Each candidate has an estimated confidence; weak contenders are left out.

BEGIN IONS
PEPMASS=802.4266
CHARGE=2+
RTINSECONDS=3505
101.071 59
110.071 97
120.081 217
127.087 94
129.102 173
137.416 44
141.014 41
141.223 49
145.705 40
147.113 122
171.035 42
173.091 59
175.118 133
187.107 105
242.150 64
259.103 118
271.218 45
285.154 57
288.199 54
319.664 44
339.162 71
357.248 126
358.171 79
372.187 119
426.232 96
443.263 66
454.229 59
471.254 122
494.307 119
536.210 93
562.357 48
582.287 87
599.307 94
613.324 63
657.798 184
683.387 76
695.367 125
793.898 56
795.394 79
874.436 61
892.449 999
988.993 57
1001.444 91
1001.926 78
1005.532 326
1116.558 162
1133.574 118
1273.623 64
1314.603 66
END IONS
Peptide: VSGNLQLPGEDHPLK
Estimated confidence: confident
Modified residues: none
Monoisotopic mass: 1602.8366 Da
Intensity explained: 65%
Backbone bonds with an ion: 9 of 14
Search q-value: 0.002
Neutral mass: 1602.839 Da
Cleavage: one end was not made by the enzyme
Residues the ladder does not order: V1-S2, G3-N4, G9-D11, P13-L14
Explained peaks: [(101.071, "imm(Q)"), (110.071, "imm(H)"), (129.102, "y(1)-H2O"), (147.113, "y(1)"), (187.107, "b(2)"), (242.150, "internal LQ"), (259.103, "internal SGN"), (285.154, "internal GNL"), (357.248, "y(3)"), (358.171, "b(4)"), (372.187, "internal SGNL"), (443.263, "a(5)"), (454.229, "b(5)-NH3"), (471.254, "b(5)"), (494.307, "y(4)"), (536.210, "internal PGEDH"), (582.287, "b(6)-NH3"), (599.307, "b(6)"), (695.367, "b(7)-NH3"), (795.394, "y(7)"), (874.436, "y(8)-H2O"), (892.449, "y(8)"), (1005.532, "y(9)"), (1116.558, "y(10)-NH3")]

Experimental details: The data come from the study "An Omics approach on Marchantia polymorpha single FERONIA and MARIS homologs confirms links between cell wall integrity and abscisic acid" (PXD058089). Source organism: Marchantia polymorpha. Experimental condition: run type: fraction series; material: thallus with rhizoids; pooled conditions: Tak-1, Tak-2, Mpfer-1, Mpmri-1; extract: strong cation exchange fractionation; fraction: SCX fraction 7. Cleaved with trypsin. Mass spectrometer: Q Exactive Plus. Fragmentation method: HCD.